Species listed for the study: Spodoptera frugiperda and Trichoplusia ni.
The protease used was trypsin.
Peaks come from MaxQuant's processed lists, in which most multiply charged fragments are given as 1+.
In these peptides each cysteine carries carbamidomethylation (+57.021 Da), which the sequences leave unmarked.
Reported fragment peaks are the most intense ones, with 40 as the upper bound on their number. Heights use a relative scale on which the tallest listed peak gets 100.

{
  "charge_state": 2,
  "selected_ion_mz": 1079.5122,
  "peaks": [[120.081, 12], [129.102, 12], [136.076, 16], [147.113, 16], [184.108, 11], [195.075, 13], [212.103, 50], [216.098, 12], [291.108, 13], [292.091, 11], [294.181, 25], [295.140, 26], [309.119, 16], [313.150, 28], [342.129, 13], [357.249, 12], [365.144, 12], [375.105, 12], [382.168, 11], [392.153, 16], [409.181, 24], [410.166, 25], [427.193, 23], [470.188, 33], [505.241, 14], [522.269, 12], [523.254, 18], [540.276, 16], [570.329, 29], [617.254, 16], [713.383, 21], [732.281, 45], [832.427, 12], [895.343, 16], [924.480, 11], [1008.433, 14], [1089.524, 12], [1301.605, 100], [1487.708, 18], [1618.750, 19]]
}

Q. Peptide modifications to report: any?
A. No.

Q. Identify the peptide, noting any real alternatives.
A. NPNTLMSVPDEQFDYLFK
Probability correct: 0.99

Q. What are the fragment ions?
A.
* 1301.605 = y10
* 212.103 = b2
* 732.281 = int. PDEQFD
* 470.188 = int. PDEQ
* 570.329 = y4
* 313.150 = int. PNT
* 295.140 = int. PNT-H2O
* 410.166 = b4-NH3
* 294.181 = y2
* 409.181 = b4-H2O
* 427.193 = b4
* 1618.750 = y13
* 523.254 = b5-NH3
* 1487.708 = y12
* 540.276 = b5
* 617.254 = int. PDEQF
* 136.076 = imm. Y
* 147.113 = y1
* 309.119 = b3-NH3
* 342.129 = int. PDE
* 195.075 = b2-NH3
* 129.102 = y1-H2O
* 120.081 = imm. F
* 1089.524 = y8
* 832.427 = y6
* 522.269 = b5-H2O
* 216.098 = int. NT
* 184.108 = a2